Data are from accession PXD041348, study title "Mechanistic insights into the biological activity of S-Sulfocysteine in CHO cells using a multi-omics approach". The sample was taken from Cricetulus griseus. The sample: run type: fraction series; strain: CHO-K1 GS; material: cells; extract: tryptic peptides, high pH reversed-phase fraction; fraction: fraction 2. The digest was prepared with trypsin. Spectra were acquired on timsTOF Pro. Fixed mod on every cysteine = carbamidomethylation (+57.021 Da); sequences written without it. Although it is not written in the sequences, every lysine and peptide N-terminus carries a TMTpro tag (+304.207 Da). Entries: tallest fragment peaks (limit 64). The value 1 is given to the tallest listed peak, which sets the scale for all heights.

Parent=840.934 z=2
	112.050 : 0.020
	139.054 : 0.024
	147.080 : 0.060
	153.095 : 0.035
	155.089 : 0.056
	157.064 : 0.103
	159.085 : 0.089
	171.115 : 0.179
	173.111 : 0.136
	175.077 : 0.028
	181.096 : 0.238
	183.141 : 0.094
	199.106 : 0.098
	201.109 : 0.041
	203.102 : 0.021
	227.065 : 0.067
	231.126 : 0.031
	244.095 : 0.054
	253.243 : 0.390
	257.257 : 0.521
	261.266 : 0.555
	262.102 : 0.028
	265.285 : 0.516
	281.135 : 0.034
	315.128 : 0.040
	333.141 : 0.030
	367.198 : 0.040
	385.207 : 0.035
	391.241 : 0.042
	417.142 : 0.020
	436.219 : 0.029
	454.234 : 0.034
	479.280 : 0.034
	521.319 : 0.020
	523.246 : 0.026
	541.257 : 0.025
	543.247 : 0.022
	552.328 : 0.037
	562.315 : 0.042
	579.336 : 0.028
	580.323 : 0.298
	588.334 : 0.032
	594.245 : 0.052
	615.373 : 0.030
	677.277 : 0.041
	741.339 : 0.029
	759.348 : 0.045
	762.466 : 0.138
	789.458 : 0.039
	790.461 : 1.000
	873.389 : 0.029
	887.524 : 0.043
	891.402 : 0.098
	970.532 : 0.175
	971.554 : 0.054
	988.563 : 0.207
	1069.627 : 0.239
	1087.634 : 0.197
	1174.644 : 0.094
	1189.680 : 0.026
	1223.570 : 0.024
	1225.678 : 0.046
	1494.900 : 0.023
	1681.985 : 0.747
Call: SSTPLPTVSSSAEN
Confidence: confident
Alternative assignments: nothing close
Molecular formula: C64[13C]7H118N16[15N]2O28
Theoretical neutral mass: 1679.8538 Da
Peptide ends: one end was not made by the enzyme
Residues the ladder does not order: S1-S2, P4-L5, E13-N14
Peak assignments:
	112.050 : 0.020 [?]
	139.054 : 0.024 [?]
	147.080 : 0.060 [?]
	153.095 : 0.035 [?]
	155.089 : 0.056 [?]
	157.064 : 0.103 [?]
	159.085 : 0.089 [?]
	171.115 : 0.179 [?]
	173.111 : 0.136 [?]
	175.077 : 0.028 [?]
	181.096 : 0.238 [?]
	183.141 : 0.094 [?]
	199.106 : 0.098 [?]
	201.109 : 0.041 [?]
	203.102 : 0.021 [?]
	227.065 : 0.067 [?]
	231.126 : 0.031 [?]
	244.095 : 0.054 [y2-H2O+]
	253.243 : 0.390 [?]
	257.257 : 0.521 [?]
	261.266 : 0.555 [?]
	262.102 : 0.028 [y2+]
	265.285 : 0.516 [?]
	281.135 : 0.034 [?]
	315.128 : 0.040 [y3-H2O+]
	333.141 : 0.030 [y3+]
	367.198 : 0.040 [?]
	385.207 : 0.035 [PTVS internal]
	391.241 : 0.042 [?]
	417.142 : 0.020 [?]
	436.219 : 0.029 [?]
	454.234 : 0.034 [?]
	479.280 : 0.034 [b2+]
	521.319 : 0.020 [?]
	523.246 : 0.026 [?]
	541.257 : 0.025 [?]
	543.247 : 0.022 [?]
	552.328 : 0.037 [a3+]
	562.315 : 0.042 [b3-H2O+]
	579.336 : 0.028 [?]
	580.323 : 0.298 [b3+]
	588.334 : 0.032 [?]
	594.245 : 0.052 [y6+]
	615.373 : 0.030 [?]
	677.277 : 0.041 [?]
	741.339 : 0.029 [?]
	759.348 : 0.045 [?]
	762.466 : 0.138 [a5+]
	789.458 : 0.039 [?]
	790.461 : 1.000 [b5+]
	873.389 : 0.029 [y9-H2O+]
	887.524 : 0.043 [b6+]
	891.402 : 0.098 [y9+]
	970.532 : 0.175 [?]
	971.554 : 0.054 [?]
	988.563 : 0.207 [b7+]
	1069.627 : 0.239 [b8-H2O+]
	1087.634 : 0.197 [b8+]
	1174.644 : 0.094 [b9+]
	1189.680 : 0.026 [?]
	1223.570 : 0.024 [?]
	1225.678 : 0.046 [?]
	1494.900 : 0.023 [?]
	1681.985 : 0.747 [?]